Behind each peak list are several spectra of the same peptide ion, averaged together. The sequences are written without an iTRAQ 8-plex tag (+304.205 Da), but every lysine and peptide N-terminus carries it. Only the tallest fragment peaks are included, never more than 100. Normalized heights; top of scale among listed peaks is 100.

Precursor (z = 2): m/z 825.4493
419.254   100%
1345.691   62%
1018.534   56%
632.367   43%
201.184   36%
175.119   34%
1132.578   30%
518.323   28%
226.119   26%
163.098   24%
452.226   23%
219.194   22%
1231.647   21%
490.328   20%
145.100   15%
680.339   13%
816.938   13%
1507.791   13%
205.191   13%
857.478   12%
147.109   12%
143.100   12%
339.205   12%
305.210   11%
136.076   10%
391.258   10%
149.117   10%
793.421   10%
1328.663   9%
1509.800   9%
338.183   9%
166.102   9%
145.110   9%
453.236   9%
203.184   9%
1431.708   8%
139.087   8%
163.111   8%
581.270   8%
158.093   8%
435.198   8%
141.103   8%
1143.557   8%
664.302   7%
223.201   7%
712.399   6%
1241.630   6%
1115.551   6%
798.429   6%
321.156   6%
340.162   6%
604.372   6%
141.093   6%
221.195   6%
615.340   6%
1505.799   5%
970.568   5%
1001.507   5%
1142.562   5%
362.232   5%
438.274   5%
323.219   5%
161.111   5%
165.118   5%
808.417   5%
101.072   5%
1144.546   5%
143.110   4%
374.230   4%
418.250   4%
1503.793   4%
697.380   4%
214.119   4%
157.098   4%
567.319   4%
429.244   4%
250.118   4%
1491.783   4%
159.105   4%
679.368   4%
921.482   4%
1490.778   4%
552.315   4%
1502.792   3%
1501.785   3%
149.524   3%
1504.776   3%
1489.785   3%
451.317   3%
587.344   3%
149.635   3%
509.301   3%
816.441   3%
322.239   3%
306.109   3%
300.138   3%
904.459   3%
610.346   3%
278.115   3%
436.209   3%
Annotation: imm Q 101.072; imm Y 136.076; y1-NH3 158.093; y1 175.119; internal VN 214.119; internal PQ 226.119; internal NY-CO 250.118; internal NY 278.115; whole tag 305.210; y2-NH3 321.156; y2 338.183; internal PQI 339.205; internal NPQ 340.162; a1 391.258; b1 419.254; y3-NH3 435.198; internal PQIV 438.274; y3 452.226; y3 isotope 453.236; a2 490.328; b2 518.323; internal PQIVE 567.319; y4 581.270; a3 604.372; b3-NH3 615.340; b3 632.367; y5 680.339; b4-NH3 712.399; y6 793.421; prec-H2O^2+ 816.441; prec-NH3^2+ 816.938; b5 857.478; y7-NH3 904.459; y7 921.482; b6 970.568; y8-NH3 1001.507; y8 1018.534; y9-NH3 1115.551; y9 1132.578; y10 1231.647
Proposed peptides: {"NVNPQIVENYR": "99%"}
Calculated monoisotopic mass: 1648.8840 Da | Explained intensity: 56% | Cleavages seen: 10 of 10 | Source protein: Peptidase T (pepT, P29745)

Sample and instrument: Species: Escherichia coli. Fragmentation: HCD.